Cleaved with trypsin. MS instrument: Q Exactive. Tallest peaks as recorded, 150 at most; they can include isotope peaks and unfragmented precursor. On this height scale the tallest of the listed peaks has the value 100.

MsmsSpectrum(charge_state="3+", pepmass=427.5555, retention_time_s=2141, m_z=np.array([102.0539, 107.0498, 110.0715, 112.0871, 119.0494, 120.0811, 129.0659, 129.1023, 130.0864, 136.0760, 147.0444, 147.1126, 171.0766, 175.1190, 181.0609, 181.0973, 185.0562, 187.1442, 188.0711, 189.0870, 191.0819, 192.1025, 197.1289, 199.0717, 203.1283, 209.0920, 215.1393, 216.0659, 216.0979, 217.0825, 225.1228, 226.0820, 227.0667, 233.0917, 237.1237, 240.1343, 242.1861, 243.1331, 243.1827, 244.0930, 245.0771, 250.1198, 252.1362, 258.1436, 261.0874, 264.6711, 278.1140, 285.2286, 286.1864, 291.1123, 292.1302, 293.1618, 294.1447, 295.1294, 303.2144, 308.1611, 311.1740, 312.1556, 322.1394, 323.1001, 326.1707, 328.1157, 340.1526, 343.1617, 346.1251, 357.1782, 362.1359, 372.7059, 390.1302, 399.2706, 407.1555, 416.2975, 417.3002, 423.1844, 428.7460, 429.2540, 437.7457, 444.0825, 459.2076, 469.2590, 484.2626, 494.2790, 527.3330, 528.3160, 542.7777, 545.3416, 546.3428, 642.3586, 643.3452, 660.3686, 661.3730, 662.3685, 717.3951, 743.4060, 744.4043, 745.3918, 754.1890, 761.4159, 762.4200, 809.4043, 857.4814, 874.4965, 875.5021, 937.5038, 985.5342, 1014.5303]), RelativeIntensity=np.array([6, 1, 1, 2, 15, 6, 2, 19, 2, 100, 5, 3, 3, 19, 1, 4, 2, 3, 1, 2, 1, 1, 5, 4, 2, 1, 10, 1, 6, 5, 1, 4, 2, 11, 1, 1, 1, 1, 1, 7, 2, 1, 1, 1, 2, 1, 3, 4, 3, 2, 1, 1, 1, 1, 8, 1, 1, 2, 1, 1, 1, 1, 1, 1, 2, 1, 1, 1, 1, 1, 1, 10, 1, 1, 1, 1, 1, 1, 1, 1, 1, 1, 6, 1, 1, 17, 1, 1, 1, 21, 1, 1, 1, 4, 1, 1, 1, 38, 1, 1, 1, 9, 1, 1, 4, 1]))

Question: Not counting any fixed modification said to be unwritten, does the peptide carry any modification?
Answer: Negative.

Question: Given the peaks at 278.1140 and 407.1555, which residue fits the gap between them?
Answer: Subtraction gives 129.0415, which matches the residue mass of glutamate (E) (129.0426).

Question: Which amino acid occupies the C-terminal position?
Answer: It is arginine (R).

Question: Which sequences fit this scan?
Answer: YNELTDELKR
Confidence: very strong, 99%

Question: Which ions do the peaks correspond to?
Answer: 136.0760: Imm-Y; 761.4159: y6; 660.3686: y5; 175.1190: y1; 545.3416: y4; 215.1393: internal LT; 416.2975: y3; 874.4965: y7; 303.2144: y2; 244.0930: internal NE; 527.3330: y4-18; 102.0539: Imm-E; 216.0979: internal NE-28; 197.1289: internal LT-18; 217.0825: internal TD; 985.5342: y8-18; 199.0717: internal TD-18; 226.0820: internal NE-18; 743.4060: y6-18; 187.1442: internal LT-28; 278.1140: b2; 286.1864: y2-17; 261.0874: b2-17; 346.1251: internal TDE; 189.0870: internal TD-28; 245.0771: internal DE; 227.0667: internal DE-18; 112.0871: Imm-R-17; 225.1228: internal EL-18; 762.4200: y6 13C; 242.1861: internal LK; 357.1782: internal NEL; 643.3452: y5-17; 459.2076: internal ELTD; 642.3586: y5-18; 857.4814: y7-17; 399.2706: y3-17; 528.3160: y4-17; 390.1302: b3-17; 250.1198: a2; 407.1555: b3; 243.1331: internal EL; 328.1157: internal TDE-18; 744.4043: y6-18 13C; 546.3428: y4 13C; 875.5021: y7 13C; 417.3002: y3 13C; 661.3730: y5 13C

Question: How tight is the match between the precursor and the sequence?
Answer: The calculated value is m/z 427.5542, and the resulting error is +3.0 ppm.

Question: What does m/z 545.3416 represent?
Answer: The peak at m/z 545.3416 comes from y4, that is, the last 4 residues (ELKR), charge 1+.

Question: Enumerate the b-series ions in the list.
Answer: b2 and b3.